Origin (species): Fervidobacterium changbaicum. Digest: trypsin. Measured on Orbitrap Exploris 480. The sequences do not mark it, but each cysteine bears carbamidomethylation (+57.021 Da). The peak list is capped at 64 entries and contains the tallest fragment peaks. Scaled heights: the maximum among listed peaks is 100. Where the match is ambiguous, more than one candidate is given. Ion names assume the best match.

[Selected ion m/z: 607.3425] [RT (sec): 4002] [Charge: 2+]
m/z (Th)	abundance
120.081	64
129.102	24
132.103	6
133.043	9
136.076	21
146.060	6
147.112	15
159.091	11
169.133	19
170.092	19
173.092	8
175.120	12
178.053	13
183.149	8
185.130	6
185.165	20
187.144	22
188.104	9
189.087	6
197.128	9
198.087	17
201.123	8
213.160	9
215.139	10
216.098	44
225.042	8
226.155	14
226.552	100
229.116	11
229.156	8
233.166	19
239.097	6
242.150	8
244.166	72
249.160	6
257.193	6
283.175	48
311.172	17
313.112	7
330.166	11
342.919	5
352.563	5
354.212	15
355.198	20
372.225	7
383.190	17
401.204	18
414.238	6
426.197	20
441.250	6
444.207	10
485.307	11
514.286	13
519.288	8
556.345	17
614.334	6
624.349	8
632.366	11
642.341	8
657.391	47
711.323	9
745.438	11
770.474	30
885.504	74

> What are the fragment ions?
147.112 (y1 +K) | 244.166 (y2 +P) | 372.225 (y3 +Q) | 485.307 (y4 +L) | 556.345 (y5 +A) | 657.391 (y6 +T) | 770.474 (y7 +L) | 885.504 (y8 +D) | 216.098 (b3 +GGT) | 444.207 (b5 +ID) | 129.102 (y1-H2O) | 226.155 (y2-H2O) | 354.212 (y3-H2O) | 355.198 (y3-NH3) | 198.087 (b3-H2O) | 311.172 (b4-H2O) | 426.197 (b5-H2O) | 188.104 (a3) | 330.166 (int(TID)) | 401.204 (int(DLTA))

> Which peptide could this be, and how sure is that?
1. GGTIDLTALQPK - almost certain

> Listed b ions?
b3 and b5.

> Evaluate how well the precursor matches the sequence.
Calculated m/z 607.3430 implies an error of -0.8 ppm.

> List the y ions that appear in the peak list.
y1, y2, y3, y4, y5, y6, y7 and y8.